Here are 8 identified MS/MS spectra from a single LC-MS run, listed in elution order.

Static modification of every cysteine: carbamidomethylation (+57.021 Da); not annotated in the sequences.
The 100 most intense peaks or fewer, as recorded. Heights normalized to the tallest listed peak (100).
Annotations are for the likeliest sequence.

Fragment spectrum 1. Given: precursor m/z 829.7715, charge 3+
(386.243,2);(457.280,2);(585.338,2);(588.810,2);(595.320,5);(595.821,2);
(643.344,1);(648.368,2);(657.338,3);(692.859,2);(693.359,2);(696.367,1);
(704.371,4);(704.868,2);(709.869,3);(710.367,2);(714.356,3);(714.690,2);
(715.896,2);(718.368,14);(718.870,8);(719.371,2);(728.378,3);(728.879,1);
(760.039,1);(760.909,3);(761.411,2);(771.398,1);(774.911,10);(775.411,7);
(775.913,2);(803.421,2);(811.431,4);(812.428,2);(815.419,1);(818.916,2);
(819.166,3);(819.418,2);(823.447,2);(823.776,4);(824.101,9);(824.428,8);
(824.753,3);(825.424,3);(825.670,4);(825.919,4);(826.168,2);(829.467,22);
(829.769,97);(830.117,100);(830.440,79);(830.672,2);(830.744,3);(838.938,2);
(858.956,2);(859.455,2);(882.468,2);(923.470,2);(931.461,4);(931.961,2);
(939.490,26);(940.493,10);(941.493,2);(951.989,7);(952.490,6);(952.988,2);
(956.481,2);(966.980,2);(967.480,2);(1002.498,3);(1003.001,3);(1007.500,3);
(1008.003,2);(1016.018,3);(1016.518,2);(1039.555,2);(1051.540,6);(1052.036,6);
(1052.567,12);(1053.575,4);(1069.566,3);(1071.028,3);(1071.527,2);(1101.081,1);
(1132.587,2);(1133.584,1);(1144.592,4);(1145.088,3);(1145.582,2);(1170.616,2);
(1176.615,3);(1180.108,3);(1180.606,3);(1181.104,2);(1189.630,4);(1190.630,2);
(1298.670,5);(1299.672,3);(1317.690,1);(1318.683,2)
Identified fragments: {"648.368": "y6", "811.431": "y7", "882.468": "y8", "939.490": "y9", "1052.567": "y10", "1189.630": "y11", "595.320": "y11++", "1317.690": "y12", "709.869": "y13++", "823.447": "y16++", "858.956": "y17++", "923.470": "y18++", "951.989": "y19++", "1016.018": "y20++", "1051.540": "y21++", "1101.081": "y22++", "1144.592": "y23++", "1180.108": "y24++", "386.243": "b4", "457.280": "b5", "585.338": "b6", "771.398": "b8", "956.481": "b11", "1069.566": "b12", "1170.616": "b13", "1298.670": "b14", "718.368": "b15++", "774.911": "b16++", "803.421": "b17++", "838.938": "b18++", "1007.500": "y20-NH3++", "823.776": "precursor-H2O+++", "824.101": "precursor-NH3+++", "829.769": "precursor+++", "595.821": "y11++ isotope", "710.367": "y13++ isotope", "718.870": "b15++ isotope", "719.371": "b15++ 2nd isotope", "775.411": "b16++ isotope", "775.913": "b16++ 2nd isotope", "812.428": "y7 isotope", "859.455": "y17++ isotope", "940.493": "y9 isotope", "941.493": "y9 2nd isotope", "952.490": "y19++ isotope", "952.988": "y19++ 2nd isotope", "1008.003": "y20-NH3++ isotope", "1016.518": "y20++ isotope", "1052.036": "y21++ isotope", "1053.575": "y10 isotope", "1145.088": "y23++ isotope", "1145.582": "y23++ 2nd isotope", "1180.606": "y24++ isotope", "1181.104": "y24++ 2nd isotope", "1190.630": "y11 isotope", "1299.672": "b14 isotope", "1318.683": "y12 isotope"}
Possible peptides:
1) KASVAQGEAGGITQHIGAYSITTAR | firm

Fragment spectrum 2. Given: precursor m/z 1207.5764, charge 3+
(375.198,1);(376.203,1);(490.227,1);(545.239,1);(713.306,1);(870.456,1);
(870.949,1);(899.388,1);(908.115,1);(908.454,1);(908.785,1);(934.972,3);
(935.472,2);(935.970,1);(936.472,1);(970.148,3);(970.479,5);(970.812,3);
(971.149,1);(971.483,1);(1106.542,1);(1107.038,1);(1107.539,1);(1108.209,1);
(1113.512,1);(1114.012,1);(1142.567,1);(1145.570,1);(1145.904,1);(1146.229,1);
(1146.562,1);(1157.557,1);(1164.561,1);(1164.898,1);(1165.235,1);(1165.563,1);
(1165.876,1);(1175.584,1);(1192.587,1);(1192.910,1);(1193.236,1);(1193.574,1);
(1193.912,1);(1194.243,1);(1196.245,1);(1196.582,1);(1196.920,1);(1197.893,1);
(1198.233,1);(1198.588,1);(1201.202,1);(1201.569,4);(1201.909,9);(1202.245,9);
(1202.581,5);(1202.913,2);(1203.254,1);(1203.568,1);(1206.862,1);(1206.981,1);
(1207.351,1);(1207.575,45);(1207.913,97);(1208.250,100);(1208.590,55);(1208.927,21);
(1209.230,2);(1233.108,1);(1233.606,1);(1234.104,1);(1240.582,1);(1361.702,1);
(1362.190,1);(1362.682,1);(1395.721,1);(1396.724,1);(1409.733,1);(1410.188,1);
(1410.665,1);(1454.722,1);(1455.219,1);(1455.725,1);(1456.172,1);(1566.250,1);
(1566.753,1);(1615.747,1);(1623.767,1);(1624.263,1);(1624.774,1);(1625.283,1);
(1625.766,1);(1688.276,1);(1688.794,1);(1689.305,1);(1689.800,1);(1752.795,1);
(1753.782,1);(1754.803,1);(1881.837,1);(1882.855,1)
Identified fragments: {"375.198": "y3", "490.227": "y4", "1142.567": "y10", "1395.721": "y13", "870.456": "y16++", "934.972": "y17++", "1106.542": "y20++", "1233.108": "y23++", "1361.702": "y25++", "1454.722": "y27++", "1164.561": "y34+++", "713.306": "b8", "899.388": "b10", "1752.795": "b18", "1881.837": "b19", "1113.512": "b22++", "1566.250": "b31++", "1623.767": "b32++", "1688.276": "b33++", "1175.584": "y22-H2O++", "1201.569": "precursor-H2O+++", "1207.575": "precursor+++", "376.203": "y3 isotope", "935.472": "y17++ isotope", "935.970": "y17++ 2nd isotope", "936.472": "y17++ 3rd isotope", "1107.038": "y20++ isotope", "1107.539": "y20++ 2nd isotope", "1114.012": "b22++ isotope", "1164.898": "y34+++ isotope", "1165.235": "y34+++ 2nd isotope", "1165.563": "y34+++ 3rd isotope", "1201.909": "precursor-H2O+++ isotope", "1202.245": "precursor-H2O+++ 2nd isotope", "1202.581": "precursor-H2O+++ 3rd isotope", "1207.913": "precursor+++ isotope", "1208.250": "precursor+++ 2nd isotope", "1208.590": "precursor+++ 3rd isotope", "1233.606": "y23++ isotope", "1234.104": "y23++ 2nd isotope", "1396.724": "y13 isotope", "1455.219": "y27++ isotope", "1455.725": "y27++ 2nd isotope", "1566.753": "b31++ isotope", "1624.263": "b32++ isotope", "1624.774": "b32++ 2nd isotope", "1625.283": "b32++ 3rd isotope", "1882.855": "b19 isotope"}
Possible peptides:
1) EGGGPVTDGETRPGVPMDESTRPGVPIEALEDEAR | good

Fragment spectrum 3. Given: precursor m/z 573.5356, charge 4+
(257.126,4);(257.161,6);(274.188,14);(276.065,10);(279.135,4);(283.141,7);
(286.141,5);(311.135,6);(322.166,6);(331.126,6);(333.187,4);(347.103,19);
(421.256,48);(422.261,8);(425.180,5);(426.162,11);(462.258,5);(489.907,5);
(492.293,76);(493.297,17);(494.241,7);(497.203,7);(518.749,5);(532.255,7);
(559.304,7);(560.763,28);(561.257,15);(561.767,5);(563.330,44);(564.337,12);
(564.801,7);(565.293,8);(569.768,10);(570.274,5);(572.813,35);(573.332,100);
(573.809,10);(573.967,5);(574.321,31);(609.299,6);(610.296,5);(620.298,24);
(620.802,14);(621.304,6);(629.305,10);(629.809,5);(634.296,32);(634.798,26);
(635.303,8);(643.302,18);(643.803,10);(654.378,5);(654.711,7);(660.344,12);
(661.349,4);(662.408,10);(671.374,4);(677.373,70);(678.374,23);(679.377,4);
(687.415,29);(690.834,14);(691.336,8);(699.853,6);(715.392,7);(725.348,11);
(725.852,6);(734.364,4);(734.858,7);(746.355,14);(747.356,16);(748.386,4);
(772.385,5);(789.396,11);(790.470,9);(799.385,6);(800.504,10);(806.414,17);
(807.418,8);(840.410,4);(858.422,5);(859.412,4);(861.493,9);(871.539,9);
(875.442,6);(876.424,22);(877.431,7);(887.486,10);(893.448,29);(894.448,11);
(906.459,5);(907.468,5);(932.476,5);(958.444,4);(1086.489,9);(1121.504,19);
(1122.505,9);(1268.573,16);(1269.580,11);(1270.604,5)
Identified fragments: {"274.188": "y2", "421.256": "y3", "492.293": "y4", "563.330": "y5", "677.373": "y6", "806.414": "y7", "893.448": "y8", "257.126": "b3", "569.768": "b12++", "643.302": "b13++", "257.161": "y2-NH3", "660.344": "y6-NH3", "789.396": "y7-NH3", "875.442": "y8-H2O", "876.424": "y8-NH3", "311.135": "b4-NH3", "425.180": "b5-H2O", "426.162": "b5-NH3", "497.203": "b6-NH3", "609.299": "b7-H2O", "746.355": "b8-H2O", "532.255": "b11-H2O++", "1121.504": "b12-NH3", "560.763": "b12-H2O++", "561.257": "b12-NH3++", "1268.573": "b13-NH3", "634.296": "b13-H2O++", "690.834": "b14-H2O++", "331.126": "internal-SEN", "422.261": "y3 isotope", "493.297": "y4 isotope", "564.337": "y5 isotope", "570.274": "b12++ isotope", "634.798": "b13-H2O++ isotope", "635.303": "b13-H2O++ 2nd isotope", "643.803": "b13++ isotope", "661.349": "y6-NH3 isotope", "678.374": "y6 isotope", "679.377": "y6 2nd isotope", "691.336": "b14-H2O++ isotope", "807.418": "y7 isotope", "877.431": "y8-NH3 isotope", "894.448": "y8 isotope", "1122.505": "b12-NH3 isotope", "1269.580": "b13-NH3 isotope"}
Possible peptides:
1) QAGADAIHPGYGFLSENAAFVR | firm

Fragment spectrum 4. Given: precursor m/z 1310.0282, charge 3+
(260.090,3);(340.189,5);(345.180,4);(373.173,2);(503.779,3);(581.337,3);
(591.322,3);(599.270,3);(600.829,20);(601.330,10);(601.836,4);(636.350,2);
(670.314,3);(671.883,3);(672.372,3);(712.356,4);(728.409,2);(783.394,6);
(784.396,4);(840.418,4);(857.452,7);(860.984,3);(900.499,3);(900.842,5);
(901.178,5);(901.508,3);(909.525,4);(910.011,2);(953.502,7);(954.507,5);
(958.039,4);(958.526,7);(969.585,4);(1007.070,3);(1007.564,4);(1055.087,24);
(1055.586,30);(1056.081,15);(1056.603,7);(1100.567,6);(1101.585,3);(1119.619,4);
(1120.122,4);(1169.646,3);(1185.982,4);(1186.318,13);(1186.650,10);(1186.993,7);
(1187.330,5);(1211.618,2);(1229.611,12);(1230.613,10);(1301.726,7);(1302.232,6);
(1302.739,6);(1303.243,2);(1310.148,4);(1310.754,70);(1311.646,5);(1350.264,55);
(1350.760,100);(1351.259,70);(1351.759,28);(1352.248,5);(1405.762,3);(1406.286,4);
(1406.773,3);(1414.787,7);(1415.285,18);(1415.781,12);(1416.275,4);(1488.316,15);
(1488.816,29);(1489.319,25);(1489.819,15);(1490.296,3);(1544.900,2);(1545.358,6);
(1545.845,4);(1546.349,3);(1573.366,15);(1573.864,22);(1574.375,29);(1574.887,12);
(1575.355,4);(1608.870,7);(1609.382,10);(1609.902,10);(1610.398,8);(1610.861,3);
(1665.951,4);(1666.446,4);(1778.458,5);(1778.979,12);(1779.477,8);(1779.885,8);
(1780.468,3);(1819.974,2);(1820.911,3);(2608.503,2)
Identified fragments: {"503.779": "y9++", "600.829": "y11++", "636.350": "y12++", "671.883": "y13++", "728.409": "y14++", "860.984": "y17++", "909.525": "y18++", "958.039": "y19++", "1055.087": "y21++", "1119.619": "y22++", "1301.726": "y26++", "1350.264": "y27++", "1414.787": "y28++", "1488.316": "y29++", "1573.366": "y31++", "1608.870": "y32++", "1778.458": "y35++", "260.090": "b3", "373.173": "b4", "599.270": "b6", "712.356": "b7", "783.394": "b8", "840.418": "b9", "953.502": "b10", "1100.567": "b11", "1229.611": "b12", "900.499": "y18-H2O++", "1405.762": "y28-H2O++", "1211.618": "b12-H2O", "345.180": "a4", "340.189": "internal-IPE", "581.337": "internal-PELAGL", "591.322": "internal-PPPAVE", "601.330": "y11++ isotope", "601.836": "y11++ 2nd isotope", "784.396": "b8 isotope", "954.507": "b10 isotope", "1055.586": "y21++ isotope", "1056.081": "y21++ 2nd isotope", "1120.122": "y22++ isotope", "1230.613": "b12 isotope", "1302.232": "y26++ isotope", "1302.739": "y26++ 2nd isotope", "1303.243": "y26++ 3rd isotope", "1350.760": "y27++ isotope", "1351.259": "y27++ 2nd isotope", "1351.759": "y27++ 3rd isotope", "1415.285": "y28++ isotope", "1415.781": "y28++ 2nd isotope", "1416.275": "y28++ 3rd isotope", "1488.816": "y29++ isotope", "1489.319": "y29++ 2nd isotope", "1489.819": "y29++ 3rd isotope", "1573.864": "y31++ isotope", "1574.375": "y31++ 2nd isotope", "1574.887": "y31++ 3rd isotope", "1609.382": "y32++ isotope"}
Possible peptides:
1) GSDIPELAGLFEPPPAVEPPPPPPAIAAPPPPEPARPSR | good

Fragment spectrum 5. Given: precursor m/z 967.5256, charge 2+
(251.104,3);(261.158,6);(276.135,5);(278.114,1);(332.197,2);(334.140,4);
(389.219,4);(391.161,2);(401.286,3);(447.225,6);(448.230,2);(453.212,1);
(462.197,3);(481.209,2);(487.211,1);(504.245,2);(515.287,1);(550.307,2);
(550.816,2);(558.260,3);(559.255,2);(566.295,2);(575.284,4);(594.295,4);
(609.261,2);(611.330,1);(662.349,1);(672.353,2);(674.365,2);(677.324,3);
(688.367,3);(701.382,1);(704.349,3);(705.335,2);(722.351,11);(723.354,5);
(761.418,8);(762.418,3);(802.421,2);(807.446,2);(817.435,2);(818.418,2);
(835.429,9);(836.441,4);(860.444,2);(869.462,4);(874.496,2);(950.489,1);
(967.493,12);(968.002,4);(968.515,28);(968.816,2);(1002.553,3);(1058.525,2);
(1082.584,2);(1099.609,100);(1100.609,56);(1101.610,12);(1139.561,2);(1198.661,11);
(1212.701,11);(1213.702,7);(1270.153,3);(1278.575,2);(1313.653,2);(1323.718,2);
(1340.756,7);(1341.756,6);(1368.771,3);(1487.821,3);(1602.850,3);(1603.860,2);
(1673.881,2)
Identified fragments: {"401.286": "y3", "761.418": "y7", "874.496": "y8", "1002.553": "y9", "1099.609": "y10", "550.307": "y10++", "1212.701": "y11", "1340.756": "y12", "1487.821": "y13", "1602.850": "y14", "1673.881": "y15", "261.158": "b2", "332.197": "b3", "447.225": "b4", "594.295": "b5", "722.351": "b6", "835.429": "b7", "1082.584": "y10-NH3", "1323.718": "y12-NH3", "704.349": "b6-H2O", "705.335": "b6-NH3", "817.435": "b7-H2O", "818.418": "b7-NH3", "566.295": "a5", "276.135": "internal-FQ", "334.140": "internal-FAD", "389.219": "internal-FQI", "391.161": "internal-DFQ", "462.197": "internal-ADFQ", "481.209": "internal-FADF", "504.245": "internal-DFQI", "448.230": "b4 isotope", "723.354": "b6 isotope", "762.418": "y7 isotope", "1100.609": "y10 isotope", "1101.610": "y10 2nd isotope", "1213.702": "y11 isotope", "1341.756": "y12 isotope", "1603.860": "y14 isotope"}
Possible peptides:
1) LFADFQIPQISTGDILR | firm

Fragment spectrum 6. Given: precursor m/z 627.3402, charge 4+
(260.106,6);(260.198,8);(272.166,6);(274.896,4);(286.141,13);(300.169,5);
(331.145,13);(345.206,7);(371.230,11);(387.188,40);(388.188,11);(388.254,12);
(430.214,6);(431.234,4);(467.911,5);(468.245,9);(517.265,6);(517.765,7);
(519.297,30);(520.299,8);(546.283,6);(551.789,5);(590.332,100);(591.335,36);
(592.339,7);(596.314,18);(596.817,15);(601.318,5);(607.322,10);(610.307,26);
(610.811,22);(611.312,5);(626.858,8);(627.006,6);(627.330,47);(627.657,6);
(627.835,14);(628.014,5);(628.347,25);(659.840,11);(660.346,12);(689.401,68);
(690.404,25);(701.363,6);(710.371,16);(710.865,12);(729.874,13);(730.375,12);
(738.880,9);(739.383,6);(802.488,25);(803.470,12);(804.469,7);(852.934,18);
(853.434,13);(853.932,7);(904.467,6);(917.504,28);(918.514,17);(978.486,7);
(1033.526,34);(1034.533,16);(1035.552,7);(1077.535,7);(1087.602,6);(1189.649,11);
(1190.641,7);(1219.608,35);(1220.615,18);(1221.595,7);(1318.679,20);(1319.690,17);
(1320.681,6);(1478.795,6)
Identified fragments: {"260.198": "y2", "388.254": "y3", "519.297": "y4", "590.332": "y5", "689.401": "y6", "345.206": "y6++", "802.488": "y7", "917.504": "y8", "1087.602": "y10", "607.322": "b5", "1033.526": "b9", "517.265": "b9++", "1219.608": "b10", "610.307": "b10++", "1318.679": "b11", "659.840": "b11++", "710.371": "b12++", "738.880": "b13++", "852.934": "b15++", "371.230": "y3-NH3", "701.363": "b12-H2O++", "729.874": "b13-H2O++", "260.106": "internal-MQ", "286.141": "internal-GLD", "331.145": "internal-AMQ", "387.188": "internal-TGLD", "430.214": "internal-VAMQ", "388.188": "internal-TGLD isotope", "517.765": "b9++ isotope", "520.299": "y4 isotope", "591.335": "y5 isotope", "592.339": "y5 2nd isotope", "610.811": "b10++ isotope", "611.312": "b10++ 2nd isotope", "660.346": "b11++ isotope", "690.404": "y6 isotope", "730.375": "b13-H2O++ isotope", "739.383": "b13++ isotope", "853.434": "b15++ isotope", "853.932": "b15++ 2nd isotope", "918.514": "y8 isotope", "1034.533": "b9 isotope", "1220.615": "b10 isotope", "1319.690": "b11 isotope"}
Possible peptides:
1) LQVEHPVTEWVTGLDLVAMQIK | firm

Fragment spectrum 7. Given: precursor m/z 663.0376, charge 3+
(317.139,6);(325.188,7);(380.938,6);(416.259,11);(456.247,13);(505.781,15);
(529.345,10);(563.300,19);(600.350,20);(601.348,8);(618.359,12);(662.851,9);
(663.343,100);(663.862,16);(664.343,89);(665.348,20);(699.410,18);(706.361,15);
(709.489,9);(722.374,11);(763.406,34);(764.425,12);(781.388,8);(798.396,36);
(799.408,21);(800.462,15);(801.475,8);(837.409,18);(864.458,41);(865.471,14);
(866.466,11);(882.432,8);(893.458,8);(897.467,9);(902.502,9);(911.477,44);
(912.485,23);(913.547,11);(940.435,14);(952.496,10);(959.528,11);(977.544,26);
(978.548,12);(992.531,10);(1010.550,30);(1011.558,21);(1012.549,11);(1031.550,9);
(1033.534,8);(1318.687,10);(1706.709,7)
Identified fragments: {"563.300": "y4", "763.406": "y6", "864.458": "y7", "977.544": "y8", "798.396": "b9", "911.477": "b10", "1010.550": "b11", "699.410": "y6-CH4SO", "800.462": "y7-CH4SO", "913.547": "y8-CH4SO", "959.528": "y8-H2O", "992.531": "b11-H2O", "912.485": "b10 isotope", "978.548": "y8 isotope", "1011.558": "b11 isotope"}
Possible peptides:
1) LPAGATATDLVLTVTQM(ox)LR | good

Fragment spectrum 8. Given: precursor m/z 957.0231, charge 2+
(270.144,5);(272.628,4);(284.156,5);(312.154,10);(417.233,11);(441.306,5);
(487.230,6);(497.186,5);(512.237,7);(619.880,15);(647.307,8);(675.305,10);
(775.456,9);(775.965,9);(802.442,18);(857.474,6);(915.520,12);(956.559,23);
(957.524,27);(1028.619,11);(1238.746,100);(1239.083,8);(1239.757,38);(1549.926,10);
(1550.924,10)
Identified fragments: {"802.442": "y8", "915.520": "y9", "1028.619": "y10", "1238.746": "y12", "619.880": "y12++", "1549.926": "y15", "775.456": "y15++", "675.305": "b6", "647.307": "a6", "775.965": "y15++ isotope", "1239.757": "y12 isotope", "1550.924": "y15 isotope"}
Possible peptides:
1) EAYPDVPIILGGIEASLR | good

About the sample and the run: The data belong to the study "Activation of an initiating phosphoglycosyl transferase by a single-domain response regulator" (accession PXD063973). Sampled organism(s): Myxococcus xanthus DK 1622. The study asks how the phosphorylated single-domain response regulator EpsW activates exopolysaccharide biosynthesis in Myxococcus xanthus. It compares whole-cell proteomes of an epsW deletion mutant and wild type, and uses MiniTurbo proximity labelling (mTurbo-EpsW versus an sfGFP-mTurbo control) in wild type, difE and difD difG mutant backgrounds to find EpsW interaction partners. Cells grown exponentially in 1% CTT broth; whole-cell SLS lysis, trypsin digest and DIA, or biotin labelling, streptavidin pull-down and on-bead digest with DDA; nanoLC C18, Orbitrap Exploris 480, HCD. Sample details: strain: DK1622 background; material: cells. The digesting enzyme was trypsin. Setup: Orbitrap Exploris 480, HCD.